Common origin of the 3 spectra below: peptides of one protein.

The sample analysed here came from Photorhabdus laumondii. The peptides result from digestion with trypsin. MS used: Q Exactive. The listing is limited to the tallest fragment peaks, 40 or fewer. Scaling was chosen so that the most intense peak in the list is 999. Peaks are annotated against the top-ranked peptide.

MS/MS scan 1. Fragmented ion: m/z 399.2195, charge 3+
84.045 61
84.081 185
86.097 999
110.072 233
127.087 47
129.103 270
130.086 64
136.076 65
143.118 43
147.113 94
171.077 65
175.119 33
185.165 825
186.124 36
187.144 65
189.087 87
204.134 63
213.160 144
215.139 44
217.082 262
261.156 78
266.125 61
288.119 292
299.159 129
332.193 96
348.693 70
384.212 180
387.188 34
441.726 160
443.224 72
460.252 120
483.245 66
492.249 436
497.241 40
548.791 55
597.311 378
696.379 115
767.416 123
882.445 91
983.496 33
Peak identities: 147.11 = y1 | 204.13 = y2 | 261.16 = y3 | 332.19 = y4 | 460.25 = y5 | 597.31 = y6 | 299.16 = y6^2 | 696.38 = y7 | 348.69 = y7^2 | 767.42 = y8 | 384.21 = y8^2 | 882.45 = y9 | 441.73 = y9^2 | 983.50 = y10 | 492.25 = y10^2 | 548.79 = y11^2 | 213.16 = b2 | 129.10 = y1-H2O | 130.09 = y1-NH3 | 186.12 = y2-H2O | 443.22 = y5-NH3 | 483.25 = y10-H2O^2 | 185.17 = a2 | 187.14 = int. IT-CO | 189.09 = int. TD-CO | 215.14 = int. IT | 217.08 = int. TD | 266.13 = int. HQ | 288.12 = int. TDA | 387.19 = int. TDAV | 84.05 = immonium Q-NH3 | 84.08 = immonium K-NH3 | 86.10 = immonium L/I | 110.07 = immonium H
Best hit: VITDAVHQAGGK [confident, 99%]

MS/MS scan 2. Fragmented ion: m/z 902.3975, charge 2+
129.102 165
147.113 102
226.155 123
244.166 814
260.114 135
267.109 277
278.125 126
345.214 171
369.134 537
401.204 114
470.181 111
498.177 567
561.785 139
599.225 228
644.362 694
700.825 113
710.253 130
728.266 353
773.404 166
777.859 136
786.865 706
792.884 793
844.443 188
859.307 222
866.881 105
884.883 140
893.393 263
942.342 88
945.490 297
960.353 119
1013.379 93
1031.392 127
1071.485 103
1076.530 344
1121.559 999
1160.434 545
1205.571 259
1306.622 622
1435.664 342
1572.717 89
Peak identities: 147.11 = y1 | 244.17 = y2 | 345.21 = y3 | 644.36 = y6 | 773.40 = y7 | 844.44 = y8 | 945.49 = y9 | 1076.53 = y10 | 1205.57 = y11 | 1306.62 = y12 | 1435.66 = y13 | 1572.72 = y14 | 786.87 = y14^2 | 866.88 = y15^2 | 369.13 = b3 | 498.18 = b4 | 599.23 = b5 | 728.27 = b6 | 859.31 = b7 | 960.35 = b8 | 1031.39 = b9 | 1160.43 = b10 | 129.10 = y1-H2O | 226.16 = y2-H2O | 777.86 = y14-H2O^2 | 710.25 = b6-H2O | 942.34 = b8-H2O | 1013.38 = b9-H2O | 470.18 = a4 | 893.39 = precursor-H2O^2 | 267.11 = int. HE | 401.20 = int. PTTT
Best hit: AC(cam)HETEMTAEPTTTPK [confident, 99%]

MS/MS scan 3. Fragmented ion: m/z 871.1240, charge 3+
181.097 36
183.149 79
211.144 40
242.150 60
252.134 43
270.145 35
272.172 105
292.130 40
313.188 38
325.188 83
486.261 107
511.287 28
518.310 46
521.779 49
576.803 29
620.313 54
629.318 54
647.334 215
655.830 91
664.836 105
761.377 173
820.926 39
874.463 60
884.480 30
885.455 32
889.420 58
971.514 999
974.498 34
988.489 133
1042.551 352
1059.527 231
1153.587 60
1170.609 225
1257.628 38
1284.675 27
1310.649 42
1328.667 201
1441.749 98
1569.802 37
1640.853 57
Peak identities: 272.17 = y2 | 647.33 = y5 | 761.38 = y6 | 874.46 = y7 | 971.51 = y8 | 486.26 = y8^2 | 1042.55 = y9 | 521.78 = y9^2 | 1170.61 = y10 | 889.42 = b7 | 988.49 = b8 | 1059.53 = b9 | 1257.63 = b11 | 629.32 = b11^2 | 1328.67 = b12 | 664.84 = b12^2 | 1441.75 = b13 | 1569.80 = b14 | 1640.85 = b15 | 820.93 = b15^2 | 1153.59 = y10-NH3 | 620.31 = b11-H2O^2 | 1310.65 = b12-H2O | 655.83 = b12-H2O^2 | 974.50 = b18-NH3^2 | 183.15 = int. PI-CO | 211.14 = int. PI | 242.15 = int. IQ | 252.13 = int. APT-H2O | 270.15 = int. APT | 292.13 = int. YQ | 313.19 = int. AIQ | 325.19 = int. PIN | 511.29 = int. PTAIQ | 518.31 = int. PHLVA
Best hit: YSYQPHLVAPTAIQAPINPFMPR [confident, 99%]

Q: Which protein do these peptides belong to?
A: NAD(P)-binding protein (GPY51_09180, A0A6L9JMM9).

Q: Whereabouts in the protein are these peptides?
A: VITDAVHQAGGK (87-98), YSYQPHLVAPTAIQAPINPFMPR (109-131), ACHETEMTAEPTTTPK (361-376).

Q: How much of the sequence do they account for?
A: The coverage comes to 51 of 673 residues, or 8%.